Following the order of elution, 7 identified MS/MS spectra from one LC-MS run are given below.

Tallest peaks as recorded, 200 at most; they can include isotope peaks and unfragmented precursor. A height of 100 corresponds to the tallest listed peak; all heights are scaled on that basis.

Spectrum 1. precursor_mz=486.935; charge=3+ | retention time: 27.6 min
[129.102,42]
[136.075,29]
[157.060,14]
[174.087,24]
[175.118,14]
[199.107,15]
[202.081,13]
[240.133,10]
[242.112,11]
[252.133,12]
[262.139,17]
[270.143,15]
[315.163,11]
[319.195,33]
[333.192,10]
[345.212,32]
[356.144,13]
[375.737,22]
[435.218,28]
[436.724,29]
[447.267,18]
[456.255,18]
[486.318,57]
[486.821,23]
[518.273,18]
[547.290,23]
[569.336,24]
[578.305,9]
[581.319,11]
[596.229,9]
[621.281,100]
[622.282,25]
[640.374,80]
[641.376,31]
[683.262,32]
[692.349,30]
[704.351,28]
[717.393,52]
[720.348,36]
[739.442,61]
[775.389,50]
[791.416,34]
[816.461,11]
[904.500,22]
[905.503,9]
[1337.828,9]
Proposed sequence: RGEILAVVGESGSGK (fairly confident)
Protein match: Oligopeptide/dipeptide ABC transporter, ATPase subunit (MSMEI_0624, I7F683)
Peak assignments: 435.218 (y5); 621.281 (y7); 720.348 (y8); 456.255 (b4); 569.336 (b5); 640.374 (b6); 739.442 (b7); 129.102 (y1-H2O); 436.724 (y10-H2O++); 622.282 (y7 isotope); 641.376 (b6 isotope)
Probable second peptide in the scan: NSPGSIIVNMSGKR, 3+, precursor 487.26. Ions: 175.118 (y1); 202.081 (b2); 447.267 (y4); 578.305 (y5); 692.349 (y6); 791.416 (y7); 904.500 (y8)

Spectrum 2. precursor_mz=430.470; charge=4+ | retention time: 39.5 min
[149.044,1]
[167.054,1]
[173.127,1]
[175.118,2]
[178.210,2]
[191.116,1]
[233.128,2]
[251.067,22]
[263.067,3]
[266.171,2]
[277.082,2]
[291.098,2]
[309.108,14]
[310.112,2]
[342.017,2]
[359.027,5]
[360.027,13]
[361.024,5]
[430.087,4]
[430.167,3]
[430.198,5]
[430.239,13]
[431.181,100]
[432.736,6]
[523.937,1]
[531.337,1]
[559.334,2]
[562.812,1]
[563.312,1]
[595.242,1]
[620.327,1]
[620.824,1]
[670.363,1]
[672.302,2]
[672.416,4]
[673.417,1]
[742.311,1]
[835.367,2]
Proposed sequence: AGDHVDFLAFDRVTR (fairly confident)
Protein match: Lipoprotein (MSMEG_6220, A0R5K1)
Peak assignments: 175.118 (y1); 531.337 (y4); 266.171 (y4++); 432.736 (y7++); 562.812 (y9++); 620.327 (y10++); 595.242 (b6); 742.311 (b7); 563.312 (y9++ isotope); 620.824 (y10++ isotope)

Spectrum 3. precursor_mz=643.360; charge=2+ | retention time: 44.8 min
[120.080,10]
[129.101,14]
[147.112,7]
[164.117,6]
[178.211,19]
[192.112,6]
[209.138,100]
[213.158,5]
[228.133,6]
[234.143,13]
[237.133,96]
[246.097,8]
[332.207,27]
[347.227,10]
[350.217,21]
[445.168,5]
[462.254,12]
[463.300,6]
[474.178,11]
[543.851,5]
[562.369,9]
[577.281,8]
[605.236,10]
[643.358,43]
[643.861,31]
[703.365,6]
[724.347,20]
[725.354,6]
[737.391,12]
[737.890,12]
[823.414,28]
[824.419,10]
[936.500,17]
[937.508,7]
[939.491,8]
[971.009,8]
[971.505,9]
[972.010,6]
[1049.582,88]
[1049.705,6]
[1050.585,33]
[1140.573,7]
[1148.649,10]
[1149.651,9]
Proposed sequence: HVLIVFDDLSK (confident)
Protein match: ATP synthase subunit alpha (atpA, A0R202)
Peak assignments: 147.112 (y1); 234.143 (y2); 347.227 (y3); 462.254 (y4); 577.281 (y5); 724.347 (y6); 823.414 (y7); 936.500 (y8); 1049.582 (y9); 1148.649 (y10); 237.133 (b2); 350.217 (b3); 463.300 (b4); 562.369 (b5); 939.491 (b8); 129.101 (y1-H2O); 332.207 (b3-H2O); 209.138 (a2); 643.358 (parent++); 213.158 (int VL); 120.080 (imm. F); 643.861 (parent++ isotope); 725.354 (y6 isotope); 824.419 (y7 isotope); 937.508 (y8 isotope); 1050.585 (y9 isotope); 1149.651 (y10 isotope)

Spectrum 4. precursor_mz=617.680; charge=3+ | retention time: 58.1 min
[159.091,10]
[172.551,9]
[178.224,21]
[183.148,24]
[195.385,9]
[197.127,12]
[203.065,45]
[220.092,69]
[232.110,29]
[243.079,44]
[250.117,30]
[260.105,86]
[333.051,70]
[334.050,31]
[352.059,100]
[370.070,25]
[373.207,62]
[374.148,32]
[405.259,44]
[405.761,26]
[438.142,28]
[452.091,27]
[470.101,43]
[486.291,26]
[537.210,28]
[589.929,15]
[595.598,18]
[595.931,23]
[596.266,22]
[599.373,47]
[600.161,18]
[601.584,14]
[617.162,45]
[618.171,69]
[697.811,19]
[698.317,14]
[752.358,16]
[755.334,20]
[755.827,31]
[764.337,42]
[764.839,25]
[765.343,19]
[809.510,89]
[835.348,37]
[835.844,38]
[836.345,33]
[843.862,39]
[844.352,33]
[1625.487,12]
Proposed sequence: LKDVFFYEPIILPEK (fairly confident)
Protein match: Polyketide synthase (pks, Q3L885)
Peak assignments: 373.207 (y3); 486.291 (y4); 599.373 (y5); 809.510 (y7); 405.259 (y7++); 405.761 (y7++ isotope)

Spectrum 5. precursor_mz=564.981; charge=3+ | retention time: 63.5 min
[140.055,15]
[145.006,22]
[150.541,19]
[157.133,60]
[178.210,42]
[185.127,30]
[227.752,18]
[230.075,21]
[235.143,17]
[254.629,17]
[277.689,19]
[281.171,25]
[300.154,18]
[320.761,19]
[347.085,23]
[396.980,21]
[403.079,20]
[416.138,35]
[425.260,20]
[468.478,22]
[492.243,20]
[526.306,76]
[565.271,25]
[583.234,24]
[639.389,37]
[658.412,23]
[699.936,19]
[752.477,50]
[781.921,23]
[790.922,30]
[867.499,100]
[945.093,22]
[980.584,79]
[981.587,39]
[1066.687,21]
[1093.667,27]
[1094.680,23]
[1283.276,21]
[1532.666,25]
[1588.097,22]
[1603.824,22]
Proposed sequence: IANDDALLDLLTLHR (confident)
Protein match: Radical SAM domain protein (MSMEG_5410, A0R3B3)
Peak assignments: 425.260 (y3); 526.306 (y4); 639.389 (y5); 752.477 (y6); 867.499 (y7); 980.584 (y8); 1093.667 (y9); 185.127 (b2); 583.234 (b6-NH3); 157.133 (a2); 230.075 (int ND); 300.154 (int DAL); 416.138 (int ANDD); 981.587 (y8 isotope); 1094.680 (y9 isotope)

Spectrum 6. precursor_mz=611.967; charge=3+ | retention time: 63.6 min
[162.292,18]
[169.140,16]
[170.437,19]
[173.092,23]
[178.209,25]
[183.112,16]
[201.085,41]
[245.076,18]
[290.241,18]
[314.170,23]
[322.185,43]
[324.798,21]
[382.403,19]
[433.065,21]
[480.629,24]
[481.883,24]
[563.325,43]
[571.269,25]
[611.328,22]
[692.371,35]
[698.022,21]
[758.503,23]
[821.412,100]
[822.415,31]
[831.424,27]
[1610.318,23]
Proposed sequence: AEIAGEVDEVEEQLFR (fairly confident)
Protein match: ATP synthase subunit b-delta (atpFH, A0R203)
Peak assignments: 322.185 (y2); 563.325 (y4); 692.371 (y5); 821.412 (y6); 201.085 (b2); 314.170 (b3); 571.269 (b6); 173.092 (a2); 245.076 (int DE); 822.415 (y6 isotope)

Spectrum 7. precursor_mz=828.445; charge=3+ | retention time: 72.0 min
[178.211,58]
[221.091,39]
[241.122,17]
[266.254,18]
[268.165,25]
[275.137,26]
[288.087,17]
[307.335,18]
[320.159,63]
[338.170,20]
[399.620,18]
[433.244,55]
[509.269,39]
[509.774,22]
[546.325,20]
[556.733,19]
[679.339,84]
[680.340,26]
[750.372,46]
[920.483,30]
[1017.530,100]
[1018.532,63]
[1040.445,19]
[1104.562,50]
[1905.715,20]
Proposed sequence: GYVLIVSSLAAYAASPGLAPYNASK (fairly confident)
Protein match: Short-chain dehydrogenase/reductase SDR (MSMEI_4090, I7FPA9)
Peak assignments: 679.339 (y6); 750.372 (y7); 920.483 (y9); 1017.530 (y10); 509.269 (y10++); 1104.562 (y11); 221.091 (b2); 320.159 (b3); 433.244 (b4); 546.325 (b5); 268.165 (int PGL); 509.774 (y10++ isotope); 680.340 (y6 isotope); 1018.532 (y10 isotope)

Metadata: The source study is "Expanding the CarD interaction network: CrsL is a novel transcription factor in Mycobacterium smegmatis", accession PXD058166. Material from Mycolicibacterium smegmatis was analysed. Anti-FLAG M2 resin immunoprecipitation from lysates, elution with 3x FLAG peptide, tryptic digestion; nanoLC on Acclaim PepMap100 50 cm column coupled to Orbitrap Fusion Lumos, label-free. Sample conditions: material: cells; genotype: CarD-FLAG; treatment: anhydrotetracycline induction; dose: 1 ng/mL anhydrotetracycline; time: stationary phase (24 h); medium: Middlebrook 7H9 with 0.2% glycerol and 0.05% Tween 80; extract: anti-FLAG immunoprecipitation eluate. Protein cleavage by trypsin. Data were collected with HCD fragmentation on Orbitrap Fusion Lumos.